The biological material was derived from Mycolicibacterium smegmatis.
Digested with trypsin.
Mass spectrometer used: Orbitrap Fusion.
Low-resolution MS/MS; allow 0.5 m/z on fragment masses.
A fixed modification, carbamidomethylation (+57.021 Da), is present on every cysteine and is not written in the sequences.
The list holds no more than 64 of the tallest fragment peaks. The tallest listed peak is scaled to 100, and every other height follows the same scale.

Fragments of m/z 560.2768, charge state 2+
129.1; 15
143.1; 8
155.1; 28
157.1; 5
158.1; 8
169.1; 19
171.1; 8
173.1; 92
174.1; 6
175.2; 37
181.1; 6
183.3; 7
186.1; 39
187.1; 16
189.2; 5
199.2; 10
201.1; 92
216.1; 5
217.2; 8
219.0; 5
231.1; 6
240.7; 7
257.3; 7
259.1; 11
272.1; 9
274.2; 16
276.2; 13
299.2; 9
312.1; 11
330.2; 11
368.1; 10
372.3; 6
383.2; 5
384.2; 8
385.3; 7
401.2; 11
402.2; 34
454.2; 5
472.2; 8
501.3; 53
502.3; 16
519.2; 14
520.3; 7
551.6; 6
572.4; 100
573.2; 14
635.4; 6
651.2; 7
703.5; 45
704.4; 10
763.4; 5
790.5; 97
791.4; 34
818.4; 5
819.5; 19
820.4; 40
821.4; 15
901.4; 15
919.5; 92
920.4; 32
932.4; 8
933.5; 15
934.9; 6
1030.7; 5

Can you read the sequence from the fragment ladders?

The precursor ion (m/z 560.2768, charge 2+) has a neutral mass of 1118.539 Da.

Starting from water plus a proton (19.018), the y series reads from the C-terminus:
y1 175.2: +156.2 = R
y2 274.2: +99.0 = V
y3 402.2: +128.0 = K/Q
y4 501.3: +99.1 = V
y5 572.4: +71.1 = A
y6 703.5: +131.1 = M
y7 790.5: +87.0 = S
y8 919.5: +129.0 = E
Taking the last y ion from MH+ leaves 200.0 = tentatively A + E, or L/I + S, or T + V, order unknown

The b-ion series, read from the N-terminus, with a start of 1.007 (one proton):
b2 201.1: +200.1 = tentatively A + E, or L/I + S, or T + V, order unknown
b3 330.2: +129.1 = E

That gives [gap 200.1]ESMAV(K/Q)VR; these steps do not settle the rest.

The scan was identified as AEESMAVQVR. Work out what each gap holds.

200.1 Da is AE, whose residues add up to 200.080.
The peptide's calculated mass is 1118.539 Da.

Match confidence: 0.99
Assignments:
175.2 y1 +R
274.2 y2 +V
402.2 y3 +Q
501.3 y4 +V
572.4 y5 +A
703.5 y6 +M
790.5 y7 +S
919.5 y8 +E
201.1 b2 +AE
330.2 b3 +E
157.1 y1-H2O
158.1 y1-NH3
257.3 y2-NH3
384.2 y3-H2O
901.4 y8-H2O
1030.7 y9-H2O
312.1 b3-H2O
173.1 a2
818.4 a8
502.3 y4 M+1
573.2 y5 M+1
704.4 y6 M+1
791.4 y7 M+1
920.4 y8 M+1